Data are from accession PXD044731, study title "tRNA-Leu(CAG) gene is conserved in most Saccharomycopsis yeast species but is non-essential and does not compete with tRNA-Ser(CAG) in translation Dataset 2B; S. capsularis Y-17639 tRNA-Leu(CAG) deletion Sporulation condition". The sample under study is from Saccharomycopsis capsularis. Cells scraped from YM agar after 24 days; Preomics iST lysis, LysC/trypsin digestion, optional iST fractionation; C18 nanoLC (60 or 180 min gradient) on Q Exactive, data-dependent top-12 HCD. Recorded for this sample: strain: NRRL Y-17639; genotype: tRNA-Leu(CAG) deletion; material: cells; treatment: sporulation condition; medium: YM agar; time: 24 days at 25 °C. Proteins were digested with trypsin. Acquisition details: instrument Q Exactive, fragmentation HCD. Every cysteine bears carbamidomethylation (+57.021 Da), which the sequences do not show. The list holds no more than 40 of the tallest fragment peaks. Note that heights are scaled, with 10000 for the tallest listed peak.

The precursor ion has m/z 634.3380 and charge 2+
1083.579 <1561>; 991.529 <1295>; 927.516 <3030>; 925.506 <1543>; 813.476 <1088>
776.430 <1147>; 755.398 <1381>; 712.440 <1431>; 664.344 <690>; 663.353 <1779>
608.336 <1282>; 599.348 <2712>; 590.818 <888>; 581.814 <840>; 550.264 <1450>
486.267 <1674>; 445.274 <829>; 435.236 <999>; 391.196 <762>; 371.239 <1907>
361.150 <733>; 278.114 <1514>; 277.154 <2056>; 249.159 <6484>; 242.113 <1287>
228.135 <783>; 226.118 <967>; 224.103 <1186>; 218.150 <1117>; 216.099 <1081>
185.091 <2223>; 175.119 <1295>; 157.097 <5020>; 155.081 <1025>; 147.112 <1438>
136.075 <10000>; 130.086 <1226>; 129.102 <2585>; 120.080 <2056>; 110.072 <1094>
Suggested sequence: SPGTGLFYNLAK
Conf.: 0.99
Calculated mass: 1266.6608 Da; Mass error: +0.5 ppm; Explained intensity: 57%; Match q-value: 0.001; Protein: NAD-dependent protein deacetylase (DASC09_056660, A0AAV5QUU5); Residues: 50-61; Observed mass: 1266.661 Da; Residues the ladder does not order: G5-L6, N9-L10
Peak assignments: 147.112: y_1 | 218.150: y_2 | 445.274: y_4 | 608.336: y_5 | 755.398: y_6 | 925.506: y_8 | 1083.579: y_10 | 590.818: y_11++ | 185.091: b_2 | 242.113: b_3 | 129.102: y_1-H2O | 130.086: y_1-NH3 | 581.814: y_11-H2O++ | 224.103: b_3-H2O | 157.097: a_2 | 155.081: int. PG | 216.099: int. GTG | 228.135: int. NL | 278.114: int. YN | 391.196: int. YNL | 120.080: imm. F | 136.075: imm. Y